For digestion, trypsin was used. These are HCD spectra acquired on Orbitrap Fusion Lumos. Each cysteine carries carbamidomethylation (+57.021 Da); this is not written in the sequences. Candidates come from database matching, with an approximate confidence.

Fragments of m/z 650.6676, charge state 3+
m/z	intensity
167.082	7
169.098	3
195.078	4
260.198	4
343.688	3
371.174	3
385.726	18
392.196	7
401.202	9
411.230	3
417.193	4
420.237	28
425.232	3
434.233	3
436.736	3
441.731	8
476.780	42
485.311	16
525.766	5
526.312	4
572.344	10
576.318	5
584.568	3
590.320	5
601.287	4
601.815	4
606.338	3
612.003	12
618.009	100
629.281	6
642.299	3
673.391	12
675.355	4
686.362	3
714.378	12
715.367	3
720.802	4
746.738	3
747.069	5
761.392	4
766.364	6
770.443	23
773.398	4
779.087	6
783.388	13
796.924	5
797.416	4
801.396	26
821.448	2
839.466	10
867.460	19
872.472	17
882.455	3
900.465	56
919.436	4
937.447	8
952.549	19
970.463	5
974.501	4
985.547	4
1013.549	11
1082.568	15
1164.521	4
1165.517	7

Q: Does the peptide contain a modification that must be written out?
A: Yes - phosphorylation on S10.

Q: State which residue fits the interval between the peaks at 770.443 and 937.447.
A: They sit 167.004 apart, and that matches serine (S) with phosphorylation (residue mass 166.998).

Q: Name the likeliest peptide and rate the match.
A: {"MERPSISVIS[Phospho]PTSPGALK": "confident"}

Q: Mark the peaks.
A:
y2: 260.198
y8++: 385.726
b7-H2O++: 392.196
b7++: 401.202
b3: 417.193
y9-H3PO4++: 420.237
b8-H2O++: 441.731
y10-H3PO4++: 476.780
y5: 485.311
y10++: 525.766
y11-H3PO4++: 526.312
y6: 572.344
b11-H3PO4++: 590.320
p-H3PO4+++: 618.009
y7: 673.391
y13++: 675.355
b15-H3PO4++: 761.392
y8: 770.443
a7: 773.398
b7-H2O: 783.388
b7: 801.396
y9-H3PO4: 839.466
a8: 872.472
b8-H2O: 882.455
b8: 900.465
y9-H2O: 919.436
y9: 937.447
y10-H3PO4: 952.549
b9: 1013.549
b10-H3PO4: 1082.568

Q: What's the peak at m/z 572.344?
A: Peak at m/z 572.344, assigned y6: the last 6 residues (SPGALK), charge 1+.

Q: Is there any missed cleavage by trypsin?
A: Missed cleavages: none.

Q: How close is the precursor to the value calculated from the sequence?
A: Calc. m/z 650.6637, error +6.0 ppm.

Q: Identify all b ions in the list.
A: b3, b7, b8 and b9.